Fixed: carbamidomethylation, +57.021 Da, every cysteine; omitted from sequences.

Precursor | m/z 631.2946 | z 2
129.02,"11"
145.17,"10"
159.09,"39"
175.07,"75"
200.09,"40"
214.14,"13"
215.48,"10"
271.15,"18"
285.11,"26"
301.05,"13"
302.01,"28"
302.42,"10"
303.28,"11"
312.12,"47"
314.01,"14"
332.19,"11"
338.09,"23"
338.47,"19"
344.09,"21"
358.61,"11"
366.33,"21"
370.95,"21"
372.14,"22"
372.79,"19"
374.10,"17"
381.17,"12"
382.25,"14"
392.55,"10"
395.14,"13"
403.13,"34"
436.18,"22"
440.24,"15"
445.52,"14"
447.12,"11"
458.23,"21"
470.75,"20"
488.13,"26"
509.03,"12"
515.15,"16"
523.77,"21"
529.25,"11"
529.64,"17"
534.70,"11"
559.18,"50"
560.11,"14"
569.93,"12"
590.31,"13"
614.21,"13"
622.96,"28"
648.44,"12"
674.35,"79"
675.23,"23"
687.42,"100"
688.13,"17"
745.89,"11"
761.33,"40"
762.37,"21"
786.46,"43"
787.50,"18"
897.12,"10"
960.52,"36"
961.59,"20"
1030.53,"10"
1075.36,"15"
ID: WDAQSPHQHR - almost certain
Modified residues: none
Calculated mass: 1260.5748 Da
Mass error: -0.1 ppm
Matched intensity: 33%
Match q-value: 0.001
Protein match: Hepatocyte growth factor-like protein (Mst1, P26928)
Fragment assignments: 175.07 (y(1)) | 302.01 (b(2)) | 312.12 (y(2)) | 381.17 (y(6)++) | 440.24 (y(3)) | 559.18 (y(4)-H2O) | 560.11 (y(4)-H2O M+1) | 674.35 (y(5)) | 675.23 (y(5) M+1) | 761.33 (y(6)) | 762.37 (y(6) M+1) | 960.52 (y(8)) | 961.59 (y(8) M+1) | 1075.36 (y(9))

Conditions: The material is from Mus musculus. Proteolysis was carried out with trypsin. Fragments were measured at unit resolution, so match them within 0.5 m/z.